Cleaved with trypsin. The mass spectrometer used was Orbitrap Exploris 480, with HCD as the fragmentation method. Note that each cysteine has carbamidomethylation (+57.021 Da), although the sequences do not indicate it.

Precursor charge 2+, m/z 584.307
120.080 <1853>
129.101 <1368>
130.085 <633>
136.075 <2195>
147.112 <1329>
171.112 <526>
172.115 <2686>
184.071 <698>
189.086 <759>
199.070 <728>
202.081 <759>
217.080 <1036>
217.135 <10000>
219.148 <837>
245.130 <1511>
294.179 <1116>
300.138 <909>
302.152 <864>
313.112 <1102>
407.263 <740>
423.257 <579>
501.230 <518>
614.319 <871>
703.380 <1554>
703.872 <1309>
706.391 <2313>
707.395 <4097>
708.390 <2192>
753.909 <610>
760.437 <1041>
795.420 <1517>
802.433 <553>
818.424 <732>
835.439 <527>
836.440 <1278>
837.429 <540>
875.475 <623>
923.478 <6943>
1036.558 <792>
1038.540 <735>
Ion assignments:
y1-H2O: 129.101
y1-NH3: 130.085
Imm-Y: 136.075
y1: 147.112
int. IG: 171.112
a2: 217.135
b2: 245.130
b3: 302.152
y3: 423.257
y6: 708.390
y7: 795.420
y9: 923.478
y10: 1036.558
Best match: MIGASGLDLYK [0.99]
Modifications: none
Calculated monoisotopic mass: 1166.6005 Da
Intensity explained: 50%
Backbone bonds with an ion: 7 of 10
Observed mass: 1166.599 Da